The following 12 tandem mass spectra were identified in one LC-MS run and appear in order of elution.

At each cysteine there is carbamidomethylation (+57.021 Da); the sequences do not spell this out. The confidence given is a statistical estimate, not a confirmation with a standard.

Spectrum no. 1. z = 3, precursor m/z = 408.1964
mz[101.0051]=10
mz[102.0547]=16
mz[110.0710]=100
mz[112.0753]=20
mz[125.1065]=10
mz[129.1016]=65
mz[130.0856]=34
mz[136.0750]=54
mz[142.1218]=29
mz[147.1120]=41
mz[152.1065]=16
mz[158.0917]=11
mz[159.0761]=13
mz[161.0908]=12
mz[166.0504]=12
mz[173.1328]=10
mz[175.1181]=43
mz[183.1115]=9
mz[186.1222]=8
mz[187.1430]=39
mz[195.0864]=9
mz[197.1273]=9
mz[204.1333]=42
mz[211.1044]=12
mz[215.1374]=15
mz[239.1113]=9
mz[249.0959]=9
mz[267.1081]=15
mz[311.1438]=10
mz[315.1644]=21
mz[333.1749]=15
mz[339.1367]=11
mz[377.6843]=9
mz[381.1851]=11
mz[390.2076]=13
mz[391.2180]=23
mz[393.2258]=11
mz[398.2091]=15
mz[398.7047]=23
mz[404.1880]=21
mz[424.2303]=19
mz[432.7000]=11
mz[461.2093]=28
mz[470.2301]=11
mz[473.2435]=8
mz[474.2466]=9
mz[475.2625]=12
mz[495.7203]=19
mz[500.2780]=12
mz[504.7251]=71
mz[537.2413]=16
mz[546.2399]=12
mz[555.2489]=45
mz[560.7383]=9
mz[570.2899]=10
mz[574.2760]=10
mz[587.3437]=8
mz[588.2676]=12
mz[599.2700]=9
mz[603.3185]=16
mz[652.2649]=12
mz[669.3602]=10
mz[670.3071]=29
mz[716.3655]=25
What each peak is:
147.11: y1 +K
204.13: y2 +G
333.17: y3 +E
470.23: y4 +H
599.27: y5 +E
670.31: y6 +A
404.19: y7^2 +H
432.70: y8^2 +G
461.21: y9^2 +G
504.73: y10^2 +S
555.25: y11^2 +T
215.14: b2 +LT
129.10: y1-H2O
130.09: y1-NH3
186.12: y2-H2O
315.16: y3-H2O
495.72: y10-H2O^2
546.24: y11-H2O^2
197.13: b2-H2O
187.14: a2
195.09: internal GH
239.11: internal EH-CO
249.10: internal EH-H2O
267.11: internal EH
339.14: internal SGGH
102.05: imm(E)
110.07: imm(H)
Best hit: LTSGGHAEHEGK, probability 99%

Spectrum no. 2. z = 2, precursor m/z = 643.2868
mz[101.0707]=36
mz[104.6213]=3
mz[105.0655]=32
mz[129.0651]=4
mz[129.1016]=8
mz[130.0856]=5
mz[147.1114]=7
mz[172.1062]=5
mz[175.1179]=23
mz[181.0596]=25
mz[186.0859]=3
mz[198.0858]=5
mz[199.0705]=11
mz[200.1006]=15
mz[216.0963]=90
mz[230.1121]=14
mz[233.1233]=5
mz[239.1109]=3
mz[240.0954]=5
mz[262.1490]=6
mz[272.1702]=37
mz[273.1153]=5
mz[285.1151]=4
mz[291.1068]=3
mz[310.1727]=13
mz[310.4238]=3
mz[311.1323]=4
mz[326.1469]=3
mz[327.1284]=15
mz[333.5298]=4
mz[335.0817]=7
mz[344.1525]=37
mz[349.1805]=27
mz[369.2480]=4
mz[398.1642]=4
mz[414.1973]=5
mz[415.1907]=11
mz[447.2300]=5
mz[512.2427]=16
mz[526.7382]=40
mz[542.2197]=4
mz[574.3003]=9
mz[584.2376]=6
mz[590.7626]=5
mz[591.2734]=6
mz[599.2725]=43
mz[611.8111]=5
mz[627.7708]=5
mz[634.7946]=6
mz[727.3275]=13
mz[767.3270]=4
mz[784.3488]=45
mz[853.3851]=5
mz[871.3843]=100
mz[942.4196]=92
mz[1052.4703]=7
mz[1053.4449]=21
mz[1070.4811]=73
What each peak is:
175.12: y1 +R
262.15: y2 +S
349.18: y3 +S
512.24: y4 +Y
599.27: y5 +S
727.33: y6 +Q
784.35: y7 +G
871.38: y8 +S
942.42: y9 +A
1070.48: y10 +Q
216.10: b2 +SQ
344.15: b3 +Q
415.19: b4 +A
767.33: y7-NH3
1052.47: y10-H2O
1053.44: y10-NH3
526.74: y10-H2O^2
590.76: y11-H2O^2
198.09: b2-H2O
199.07: b2-NH3
326.15: b3-H2O
327.13: b3-NH3
398.16: b4-NH3
542.22: b6-NH3
172.11: internal QA-CO
186.09: internal GQ
200.10: internal QA
273.12: internal SGQ
101.07: imm(Q)
Best hit: SQQASGQSYSSR, probability 99%

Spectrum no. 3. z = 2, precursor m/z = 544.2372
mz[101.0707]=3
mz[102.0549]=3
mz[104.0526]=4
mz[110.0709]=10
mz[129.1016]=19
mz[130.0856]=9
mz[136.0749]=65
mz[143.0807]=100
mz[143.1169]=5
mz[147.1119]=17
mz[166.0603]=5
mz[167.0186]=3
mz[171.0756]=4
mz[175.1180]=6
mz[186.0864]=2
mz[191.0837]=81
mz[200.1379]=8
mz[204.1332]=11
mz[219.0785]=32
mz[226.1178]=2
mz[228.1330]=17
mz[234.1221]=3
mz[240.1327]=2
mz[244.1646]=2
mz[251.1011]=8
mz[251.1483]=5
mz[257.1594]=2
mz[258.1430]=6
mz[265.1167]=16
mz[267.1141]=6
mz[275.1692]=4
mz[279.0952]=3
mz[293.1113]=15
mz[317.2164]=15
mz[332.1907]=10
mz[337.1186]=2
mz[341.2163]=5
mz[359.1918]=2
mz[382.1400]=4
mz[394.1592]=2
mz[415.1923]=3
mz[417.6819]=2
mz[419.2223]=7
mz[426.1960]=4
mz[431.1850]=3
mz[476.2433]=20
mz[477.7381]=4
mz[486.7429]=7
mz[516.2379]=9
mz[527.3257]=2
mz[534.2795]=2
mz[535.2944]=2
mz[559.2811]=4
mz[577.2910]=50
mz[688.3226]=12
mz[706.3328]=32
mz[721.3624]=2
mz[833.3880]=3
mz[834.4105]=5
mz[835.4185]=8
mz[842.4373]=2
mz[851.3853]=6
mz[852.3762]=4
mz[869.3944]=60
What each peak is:
147.11: y1 +K
275.17: y2 +Q
332.19: y3 +G
419.22: y4 +S
476.24: y5 +G
577.29: y6 +T
706.33: y7 +E
869.39: y8 +Y
219.08: b2 +SM
382.14: b3 +Y
129.10: y1-H2O
130.09: y1-NH3
257.16: y2-H2O
258.14: y2-NH3
559.28: y6-H2O
688.32: y7-H2O
851.39: y8-H2O
852.38: y8-NH3
426.20: y8-H2O^2
191.08: a2
186.09: internal GQ
265.12: internal YE-CO
293.11: internal YE
394.16: internal YET
101.07: imm(Q)
102.05: imm(E)
104.05: imm(M)
136.07: imm(Y)
Best hit: SMYETGSGQK, probability 99%

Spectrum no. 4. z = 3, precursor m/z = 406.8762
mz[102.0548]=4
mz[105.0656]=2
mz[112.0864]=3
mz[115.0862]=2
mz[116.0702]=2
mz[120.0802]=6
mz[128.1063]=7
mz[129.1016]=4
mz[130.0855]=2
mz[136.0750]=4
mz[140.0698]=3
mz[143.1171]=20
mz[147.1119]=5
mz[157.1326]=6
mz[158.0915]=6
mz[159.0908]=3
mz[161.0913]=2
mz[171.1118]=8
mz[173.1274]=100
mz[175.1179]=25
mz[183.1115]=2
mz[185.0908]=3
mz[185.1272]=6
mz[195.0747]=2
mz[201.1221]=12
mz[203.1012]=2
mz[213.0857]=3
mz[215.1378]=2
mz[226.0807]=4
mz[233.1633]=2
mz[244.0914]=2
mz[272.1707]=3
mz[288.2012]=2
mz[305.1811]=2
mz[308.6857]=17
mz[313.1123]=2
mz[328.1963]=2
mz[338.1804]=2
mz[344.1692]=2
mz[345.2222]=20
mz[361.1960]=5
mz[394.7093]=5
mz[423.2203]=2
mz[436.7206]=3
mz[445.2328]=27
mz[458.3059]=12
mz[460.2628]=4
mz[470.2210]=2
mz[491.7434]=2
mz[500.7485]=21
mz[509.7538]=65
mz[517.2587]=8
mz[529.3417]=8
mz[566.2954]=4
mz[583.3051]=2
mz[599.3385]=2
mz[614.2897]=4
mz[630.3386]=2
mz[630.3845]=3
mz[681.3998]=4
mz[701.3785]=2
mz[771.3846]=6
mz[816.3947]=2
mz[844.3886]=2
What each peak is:
175.12: y1 +R
361.20: y2 +W
460.26: y3 +V
308.69: y4^2 +R
394.71: y6^2 +GD
445.23: y7^2 +T
509.75: y8^2 +E
566.30: y9^2 +I
201.12: b2 +SI
158.09: y1-NH3
344.17: y2-NH3
599.34: y4-NH3
771.38: y6-NH3
436.72: y7-NH3^2
500.75: y8-H2O^2
183.11: b2-H2O
470.22: b5-H2O
173.13: a2
102.05: imm(E)
112.09: imm(R-NH3)
159.09: imm(W)
Best hit: SIETGDRVWR, probability 99%

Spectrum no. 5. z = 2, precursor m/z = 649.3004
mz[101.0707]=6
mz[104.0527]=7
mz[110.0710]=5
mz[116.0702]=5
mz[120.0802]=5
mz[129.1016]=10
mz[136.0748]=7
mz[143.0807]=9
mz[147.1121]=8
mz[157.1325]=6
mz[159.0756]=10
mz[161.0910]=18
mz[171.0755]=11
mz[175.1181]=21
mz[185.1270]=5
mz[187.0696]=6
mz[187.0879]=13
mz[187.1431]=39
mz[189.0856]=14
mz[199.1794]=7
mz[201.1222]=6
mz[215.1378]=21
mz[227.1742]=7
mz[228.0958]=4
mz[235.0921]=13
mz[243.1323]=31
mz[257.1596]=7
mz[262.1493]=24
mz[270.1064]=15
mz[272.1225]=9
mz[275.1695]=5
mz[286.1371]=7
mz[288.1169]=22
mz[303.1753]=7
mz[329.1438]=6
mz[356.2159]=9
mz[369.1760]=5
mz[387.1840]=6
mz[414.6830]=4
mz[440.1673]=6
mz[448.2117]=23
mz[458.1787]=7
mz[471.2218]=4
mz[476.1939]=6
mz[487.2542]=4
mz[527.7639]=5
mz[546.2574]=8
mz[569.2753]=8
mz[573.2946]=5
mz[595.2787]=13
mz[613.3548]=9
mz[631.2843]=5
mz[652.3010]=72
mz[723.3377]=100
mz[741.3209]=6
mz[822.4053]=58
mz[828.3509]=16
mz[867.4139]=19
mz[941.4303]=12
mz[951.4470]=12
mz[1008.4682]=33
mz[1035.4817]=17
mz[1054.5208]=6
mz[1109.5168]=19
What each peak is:
175.12: y1 +R
262.15: y2 +S
448.21: y4 +GE
595.28: y5 +F
652.30: y6 +G
723.34: y7 +A
822.41: y8 +V
951.45: y9 +E
1008.47: y10 +G
1109.52: y11 +T
189.09: b2 +TS
476.19: b5 +TGE
546.26: y11-H2O^2
171.08: b2-H2O
272.12: b3-H2O
329.14: b4-H2O
161.09: a2
159.08: internal TG
187.07: internal GE
270.11: internal TGE-H2O
286.14: internal GEV
288.12: internal TGE
387.18: internal TGEV
120.08: imm(F)
Best hit: TSTGEVAGFGESR, probability 99%

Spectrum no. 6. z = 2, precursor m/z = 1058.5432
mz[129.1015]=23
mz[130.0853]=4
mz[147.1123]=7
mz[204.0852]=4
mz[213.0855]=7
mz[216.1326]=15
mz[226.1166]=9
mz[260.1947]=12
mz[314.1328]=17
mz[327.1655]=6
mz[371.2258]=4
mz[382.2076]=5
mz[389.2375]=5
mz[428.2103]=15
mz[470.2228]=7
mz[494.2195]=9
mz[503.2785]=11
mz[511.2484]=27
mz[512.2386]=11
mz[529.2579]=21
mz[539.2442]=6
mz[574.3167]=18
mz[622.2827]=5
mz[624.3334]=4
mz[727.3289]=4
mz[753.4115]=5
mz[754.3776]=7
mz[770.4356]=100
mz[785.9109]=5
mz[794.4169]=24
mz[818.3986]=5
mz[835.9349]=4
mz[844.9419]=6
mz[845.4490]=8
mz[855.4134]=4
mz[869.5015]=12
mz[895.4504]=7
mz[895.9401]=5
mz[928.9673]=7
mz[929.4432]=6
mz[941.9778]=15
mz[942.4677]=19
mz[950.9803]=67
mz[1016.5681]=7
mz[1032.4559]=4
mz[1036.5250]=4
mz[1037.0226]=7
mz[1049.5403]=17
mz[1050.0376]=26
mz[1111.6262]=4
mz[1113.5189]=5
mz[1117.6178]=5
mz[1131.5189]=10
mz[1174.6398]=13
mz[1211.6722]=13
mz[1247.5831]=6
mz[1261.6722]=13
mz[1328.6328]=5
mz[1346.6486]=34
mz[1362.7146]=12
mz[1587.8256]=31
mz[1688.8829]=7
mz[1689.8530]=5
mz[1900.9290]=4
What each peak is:
147.11: y1 +K
260.19: y2 +L
389.24: y3 +E
503.28: y4 +N
574.32: y5 +A
770.44: y7 +PV
869.50: y8 +V
1016.57: y9 +F
1117.62: y10 +T
1174.64: y11 +G
1261.67: y12 +S
1362.71: y13 +T
1587.83: y15 +PQ
794.42: y15^2
1688.88: y16 +T
844.94: y16^2
950.98: y18^2 +PD
216.13: b2 +SK
428.21: b4 +PD
529.26: b5 +T
855.41: b8 +PQT
1247.58: b12
1346.65: b13 +V
129.10: y1-H2O
130.09: y1-NH3
371.23: y3-H2O
753.41: y7-NH3
785.91: y15-NH3^2
835.93: y16-H2O^2
941.98: y18-H2O^2
942.47: y18-NH3^2
511.25: b5-H2O
1328.63: b13-H2O
1049.54: p-H2O^2
1050.04: p-NH3^2
213.09: internal PD
226.12: internal PQ
314.13: internal PDT
327.17: internal TPQ
382.21: internal PVAN
539.24: internal PDTPQ
624.33: internal PVANEL
845.45: y16^2 M+1
Best hit: SKPDTPQTSGTFVPVANELK, probability 99%

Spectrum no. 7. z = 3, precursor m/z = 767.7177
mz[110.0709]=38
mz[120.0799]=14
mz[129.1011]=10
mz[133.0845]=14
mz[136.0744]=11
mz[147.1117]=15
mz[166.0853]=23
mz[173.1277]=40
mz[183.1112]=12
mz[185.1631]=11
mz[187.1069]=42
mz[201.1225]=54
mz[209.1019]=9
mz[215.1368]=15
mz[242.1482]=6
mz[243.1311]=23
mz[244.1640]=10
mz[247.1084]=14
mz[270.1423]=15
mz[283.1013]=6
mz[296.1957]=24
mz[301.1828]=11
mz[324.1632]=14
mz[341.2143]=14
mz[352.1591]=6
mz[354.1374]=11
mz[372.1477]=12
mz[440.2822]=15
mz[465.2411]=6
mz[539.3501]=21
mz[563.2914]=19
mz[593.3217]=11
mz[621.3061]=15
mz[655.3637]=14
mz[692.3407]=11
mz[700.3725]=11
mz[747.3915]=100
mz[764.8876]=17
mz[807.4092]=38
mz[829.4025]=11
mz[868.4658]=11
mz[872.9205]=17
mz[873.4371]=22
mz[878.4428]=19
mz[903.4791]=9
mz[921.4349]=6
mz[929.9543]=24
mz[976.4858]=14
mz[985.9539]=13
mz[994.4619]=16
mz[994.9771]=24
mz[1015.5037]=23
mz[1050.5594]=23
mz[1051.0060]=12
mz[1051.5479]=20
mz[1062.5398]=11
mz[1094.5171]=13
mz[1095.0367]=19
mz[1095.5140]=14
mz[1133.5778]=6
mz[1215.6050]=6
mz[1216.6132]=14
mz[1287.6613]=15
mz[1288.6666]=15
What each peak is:
187.11: y2 +PA
324.16: y3 +H
563.29: y6 +PAA
807.41: y8 +PF
878.44: y9 +A
1015.50: y10 +H
1215.61: y12 +TV
700.37: y14^2 +AL
764.89: y15^2 +E
829.40: y16^2 +E
872.92: y17^2 +S
929.95: y18^2 +N
994.46: y19^2 +E
1051.01: y20^2 +I
1094.52: y21^2 +S
201.12: b2 +IS
921.43: y18-NH3^2
985.95: y19-NH3^2
183.11: b2-H2O
296.20: b3-H2O
173.13: a2
209.10: internal HA
215.14: internal LT
243.13: internal IE
621.31: internal PFPAAH
110.07: imm(H)
120.08: imm(F)
Best hit: ISIENSEEALTVHAPFPAAHPA, probability 99%

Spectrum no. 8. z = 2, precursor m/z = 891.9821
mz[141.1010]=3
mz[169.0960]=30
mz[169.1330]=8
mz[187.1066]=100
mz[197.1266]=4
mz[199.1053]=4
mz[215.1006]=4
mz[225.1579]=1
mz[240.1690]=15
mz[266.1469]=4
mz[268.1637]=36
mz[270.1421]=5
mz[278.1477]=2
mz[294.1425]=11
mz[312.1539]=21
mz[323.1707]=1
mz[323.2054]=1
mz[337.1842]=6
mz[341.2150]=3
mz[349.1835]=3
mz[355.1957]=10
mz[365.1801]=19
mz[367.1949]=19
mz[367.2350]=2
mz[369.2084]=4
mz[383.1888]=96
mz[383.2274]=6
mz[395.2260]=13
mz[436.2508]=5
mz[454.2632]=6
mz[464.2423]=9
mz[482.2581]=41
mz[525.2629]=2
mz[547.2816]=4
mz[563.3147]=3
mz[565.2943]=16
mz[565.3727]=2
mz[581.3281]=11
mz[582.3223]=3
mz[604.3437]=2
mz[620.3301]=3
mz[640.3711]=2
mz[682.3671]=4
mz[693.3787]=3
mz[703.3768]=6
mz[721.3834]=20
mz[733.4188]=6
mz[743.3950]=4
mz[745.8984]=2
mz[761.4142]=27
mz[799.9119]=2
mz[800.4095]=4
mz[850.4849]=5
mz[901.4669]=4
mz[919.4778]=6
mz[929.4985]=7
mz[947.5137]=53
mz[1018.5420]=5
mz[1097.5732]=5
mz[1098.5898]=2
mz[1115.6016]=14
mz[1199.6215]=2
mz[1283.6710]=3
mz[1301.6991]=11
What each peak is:
187.11: y2 +PA
383.23: y4 +PV
581.33: y6 +PT
682.37: y7 +T
947.51: y10 +PPA
1018.54: y11 +A
1301.70: y14 +PVS
215.10: b2 +[+42.0106]-AT
312.15: b3 +P
383.19: b4 +A
482.26: b5 +V
169.10: y2-H2O
268.16: y3-H2O
563.31: y6-H2O
929.50: y10-H2O
1283.67: y14-H2O
294.14: b3-H2O
365.18: b4-H2O
464.24: b5-H2O
355.20: a4
454.26: a5
169.13: internal VP-CO
197.13: internal VP
199.11: internal TP
266.15: internal APP
270.14: internal TPA
337.18: internal APPA
367.19: internal PPAT
369.21: internal TPAV
395.23: internal PTPV
565.29: internal PPATPT
Best hit: [+42.0106]-ATPAVPVSAPPATPTPVPA, probability 99%

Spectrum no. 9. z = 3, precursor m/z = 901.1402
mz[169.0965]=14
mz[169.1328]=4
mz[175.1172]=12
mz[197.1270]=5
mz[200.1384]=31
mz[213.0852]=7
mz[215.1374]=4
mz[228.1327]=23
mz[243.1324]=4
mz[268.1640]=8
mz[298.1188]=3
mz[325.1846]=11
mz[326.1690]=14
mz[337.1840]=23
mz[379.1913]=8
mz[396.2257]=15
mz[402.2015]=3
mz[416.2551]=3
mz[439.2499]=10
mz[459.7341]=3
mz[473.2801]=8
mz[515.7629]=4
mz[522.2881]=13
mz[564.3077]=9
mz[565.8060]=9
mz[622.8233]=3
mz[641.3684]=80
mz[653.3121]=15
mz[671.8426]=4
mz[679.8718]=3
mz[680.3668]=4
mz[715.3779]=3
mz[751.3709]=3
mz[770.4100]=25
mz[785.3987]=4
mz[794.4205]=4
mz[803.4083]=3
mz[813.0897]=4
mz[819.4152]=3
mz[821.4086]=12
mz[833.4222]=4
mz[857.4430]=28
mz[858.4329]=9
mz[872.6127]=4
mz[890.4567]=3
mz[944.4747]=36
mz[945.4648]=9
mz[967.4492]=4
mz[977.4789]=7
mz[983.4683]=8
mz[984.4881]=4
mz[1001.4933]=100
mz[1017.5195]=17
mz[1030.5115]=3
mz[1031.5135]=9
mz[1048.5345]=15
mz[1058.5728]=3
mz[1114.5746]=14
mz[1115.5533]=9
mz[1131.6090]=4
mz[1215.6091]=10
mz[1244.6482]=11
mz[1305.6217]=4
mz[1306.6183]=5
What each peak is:
175.12: y1 +R
416.26: y4 +GAL
473.28: y5 +G
641.37: y7 +PA
770.41: y8 +E
857.44: y9 +S
944.47: y10 +S
1001.49: y11 +G
1114.57: y12 +L
1215.61: y13 +T
228.13: b2 +NL
325.18: b3 +P
396.23: b4 +A
564.31: b6 +PA
890.46: b10
1048.53: b12 +SA
1244.65: b14 +PV
379.19: b4-NH3
715.38: b8-NH3
1030.51: b12-H2O
1031.51: b12-NH3
200.14: a2
169.10: internal PA
169.13: internal PV-CO
197.13: internal PV
215.14: internal TL
243.13: internal LE
268.16: internal APV
337.18: internal PAPA
439.25: internal PVLE
Best hit: NLPAPAPASASAPVLETLGSSEPAGGALR, probability 99%

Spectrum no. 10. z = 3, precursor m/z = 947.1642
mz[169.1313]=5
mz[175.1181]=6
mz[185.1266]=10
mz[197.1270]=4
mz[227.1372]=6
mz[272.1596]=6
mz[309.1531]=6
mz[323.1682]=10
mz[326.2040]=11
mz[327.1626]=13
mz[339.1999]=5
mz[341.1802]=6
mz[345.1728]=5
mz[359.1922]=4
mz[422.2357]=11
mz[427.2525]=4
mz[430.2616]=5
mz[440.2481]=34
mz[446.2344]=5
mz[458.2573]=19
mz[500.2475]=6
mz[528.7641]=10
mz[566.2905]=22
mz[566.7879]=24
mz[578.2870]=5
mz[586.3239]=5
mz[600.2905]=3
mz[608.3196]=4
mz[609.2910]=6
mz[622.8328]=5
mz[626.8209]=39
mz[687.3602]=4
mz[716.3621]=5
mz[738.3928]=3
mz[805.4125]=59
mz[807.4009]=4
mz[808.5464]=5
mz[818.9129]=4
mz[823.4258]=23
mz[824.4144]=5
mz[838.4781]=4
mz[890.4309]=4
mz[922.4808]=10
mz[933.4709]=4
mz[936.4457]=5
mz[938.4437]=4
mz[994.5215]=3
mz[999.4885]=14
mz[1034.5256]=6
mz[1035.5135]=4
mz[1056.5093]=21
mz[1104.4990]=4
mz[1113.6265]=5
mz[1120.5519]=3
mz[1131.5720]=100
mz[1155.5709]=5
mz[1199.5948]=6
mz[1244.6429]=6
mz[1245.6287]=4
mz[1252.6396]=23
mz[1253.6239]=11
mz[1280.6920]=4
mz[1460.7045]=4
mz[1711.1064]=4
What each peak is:
175.12: y1 +R
446.23: y4 +SSP
609.29: y5 +Y
805.41: y7 +PV
933.47: y8 +Q
1034.53: y9 +T
1131.57: y10 +P
566.29: y10^2
1244.64: y11 +L
622.83: y11^2
687.36: y12^2 +E
1460.70: y13 +S
185.13: b2 +AL
272.16: b3 +S
359.19: b4 +S
458.26: b5 +V
1280.69: b13
341.18: b4-H2O
440.25: b5-H2O
430.26: a5
169.13: internal VP-CO
197.13: internal VP
309.15: internal PTQ-H2O
327.16: internal PTQ
339.20: internal PIQ
566.79: y10^2 M+1
Best hit: ALSSVPIQANALDVSELPTQPVYSSPR, probability 99%

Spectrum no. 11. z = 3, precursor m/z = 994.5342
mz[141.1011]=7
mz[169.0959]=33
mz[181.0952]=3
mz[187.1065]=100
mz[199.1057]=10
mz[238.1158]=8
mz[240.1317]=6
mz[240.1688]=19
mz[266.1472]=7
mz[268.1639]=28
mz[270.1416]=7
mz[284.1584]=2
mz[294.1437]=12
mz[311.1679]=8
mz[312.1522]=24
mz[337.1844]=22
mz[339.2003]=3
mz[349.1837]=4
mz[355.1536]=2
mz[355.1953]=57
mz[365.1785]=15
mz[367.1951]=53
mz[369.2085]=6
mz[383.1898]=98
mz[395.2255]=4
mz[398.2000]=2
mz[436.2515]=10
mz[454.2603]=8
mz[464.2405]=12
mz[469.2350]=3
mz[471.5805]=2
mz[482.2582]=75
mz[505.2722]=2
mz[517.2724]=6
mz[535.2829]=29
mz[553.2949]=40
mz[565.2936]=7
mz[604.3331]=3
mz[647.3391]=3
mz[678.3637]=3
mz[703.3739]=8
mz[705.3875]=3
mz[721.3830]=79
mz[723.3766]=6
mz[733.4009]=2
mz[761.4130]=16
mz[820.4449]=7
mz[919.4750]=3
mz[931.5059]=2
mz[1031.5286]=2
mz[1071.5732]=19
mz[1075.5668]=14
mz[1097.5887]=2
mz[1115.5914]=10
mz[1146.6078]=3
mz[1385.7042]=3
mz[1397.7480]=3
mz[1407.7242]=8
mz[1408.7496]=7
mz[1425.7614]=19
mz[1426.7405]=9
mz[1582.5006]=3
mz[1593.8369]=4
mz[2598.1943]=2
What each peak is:
187.11: y2 +PA
355.20: y4 +PA
553.29: y6 +PT
721.38: y8 +PA
820.44: y9 +V
1075.57: y12 +PAS
1146.61: y13 +A
312.15: b3 +[+42.0106]-ATP
383.19: b4 +A
482.26: b5 +V
169.10: y2-H2O
240.13: y3-H2O
337.18: y4-H2O
535.28: y6-H2O
703.37: y8-H2O
294.14: b3-H2O
365.18: b4-H2O
284.16: a3
454.26: a5
181.10: internal TP-H2O
199.11: internal TP
266.15: internal APP
268.16: internal PAV
270.14: internal TPA
311.17: internal PAAA
339.20: internal VPAA
367.20: internal PPAT
369.21: internal TPAV
395.23: internal PTPV
436.25: internal PVPAA
565.29: internal PPATPT
Best hit: [+42.0106]-ATPAVPVSAPPATPTPVPAAAPASVPAPTPAPA, probability 90%

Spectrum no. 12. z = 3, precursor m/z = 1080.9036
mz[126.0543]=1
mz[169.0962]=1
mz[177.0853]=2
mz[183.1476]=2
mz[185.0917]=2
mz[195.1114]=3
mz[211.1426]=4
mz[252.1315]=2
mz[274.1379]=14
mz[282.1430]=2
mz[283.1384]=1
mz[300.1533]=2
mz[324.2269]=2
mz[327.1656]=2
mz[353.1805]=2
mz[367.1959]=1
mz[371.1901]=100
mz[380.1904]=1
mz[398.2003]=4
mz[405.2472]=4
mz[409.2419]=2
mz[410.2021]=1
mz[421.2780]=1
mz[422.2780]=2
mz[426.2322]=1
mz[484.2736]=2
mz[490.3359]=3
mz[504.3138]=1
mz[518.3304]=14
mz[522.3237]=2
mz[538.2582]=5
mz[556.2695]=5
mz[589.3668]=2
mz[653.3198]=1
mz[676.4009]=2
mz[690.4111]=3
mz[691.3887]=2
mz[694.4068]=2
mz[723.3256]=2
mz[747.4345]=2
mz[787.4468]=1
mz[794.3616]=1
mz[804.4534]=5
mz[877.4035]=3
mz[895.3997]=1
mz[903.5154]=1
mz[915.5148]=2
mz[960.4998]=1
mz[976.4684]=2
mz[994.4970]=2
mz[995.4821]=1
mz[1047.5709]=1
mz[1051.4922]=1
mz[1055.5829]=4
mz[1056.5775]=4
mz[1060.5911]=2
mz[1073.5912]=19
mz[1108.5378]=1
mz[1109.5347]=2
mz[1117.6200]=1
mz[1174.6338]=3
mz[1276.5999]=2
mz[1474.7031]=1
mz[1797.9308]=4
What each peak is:
177.09: y2 +SA
274.14: y3 +P
371.19: y4 +P
484.27: y5 +L
694.41: y7 +PL
1060.59: y11
1117.62: y12 +G
1174.63: y13 +G
327.17: b4
556.27: b6 +TQ
653.32: b7 +P
960.50: b10 +PPL
1073.59: b11 +L
353.18: y4-H2O
676.40: y7-H2O
1797.93: y20-H2O
410.20: b5-H2O
538.26: b6-H2O
1055.58: b11-H2O
1056.58: b11-NH3
169.10: internal PA
183.15: internal PL-CO
185.09: internal SP
195.11: internal PP
211.14: internal PL
282.14: internal PPS
283.14: internal GGPA
324.23: internal PLL
367.20: internal PAPT
398.20: internal PATQ
405.25: internal PPPL
409.24: internal PTPL
421.28: internal PPLL
518.33: internal PPPLL
522.32: internal PTPLL
Best hit: ASPATQPPPLLPPSATGPDATVGGPAPTPLLPPSA, probability 90%

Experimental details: The sample was sourced from Homo sapiens. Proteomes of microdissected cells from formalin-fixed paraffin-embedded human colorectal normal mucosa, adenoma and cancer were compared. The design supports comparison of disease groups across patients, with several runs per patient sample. Conditions of this sample: material: colorectal tissue, microdissected cells (FFPE); clinical group: adenoma. How were the ions fragmented? By HCD.